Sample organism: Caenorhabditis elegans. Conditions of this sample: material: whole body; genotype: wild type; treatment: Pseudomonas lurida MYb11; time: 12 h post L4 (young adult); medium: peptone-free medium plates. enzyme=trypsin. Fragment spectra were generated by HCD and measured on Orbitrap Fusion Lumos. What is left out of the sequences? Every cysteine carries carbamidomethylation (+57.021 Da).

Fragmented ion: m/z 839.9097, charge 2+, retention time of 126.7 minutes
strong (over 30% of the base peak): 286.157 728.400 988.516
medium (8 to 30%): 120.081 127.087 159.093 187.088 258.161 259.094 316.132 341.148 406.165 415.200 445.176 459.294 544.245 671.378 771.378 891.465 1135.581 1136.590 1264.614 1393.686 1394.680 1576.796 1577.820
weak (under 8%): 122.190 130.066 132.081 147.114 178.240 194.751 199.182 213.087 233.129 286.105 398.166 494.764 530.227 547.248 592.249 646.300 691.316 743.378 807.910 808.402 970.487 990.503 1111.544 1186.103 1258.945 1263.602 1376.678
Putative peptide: VWEEFPYGPDQLAK (confidence 99%)
PTMs: none
Molecular formula: C80H111N17O23
Theoretical neutral mass: 1677.8039 Da
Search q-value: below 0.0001
Taxon: Caenorhabditis elegans
Neutral mass: 1677.805 Da
Order taken from the database: V1-W2, P9-D10, Q11-A13
Ion assignments:
* 988.516 = y(9)
* 286.157 = b(2)
* 728.400 = y(7)
* 258.161 = a(2)
* 1136.590 = y(10) isotope
* 1135.581 = y(10)
* 1394.680 = y(12) isotope
* 891.465 = y(8)
* 445.176 = internal WEE
* 316.132 = internal WE
* 415.200 = b(3)
* 671.378 = y(6)
* 544.245 = b(4)
* 406.165 = internal EEF
* 1393.686 = y(12)
* 459.294 = y(4)
* 259.094 = internal EE
* 159.093 = immonium W
* 120.081 = immonium F
* 341.148 = internal PDQ
* 691.316 = b(5)
* 530.227 = internal PYGPD
* 494.764 = y(9)(2+)
* 213.087 = internal PD
* 147.114 = y(1)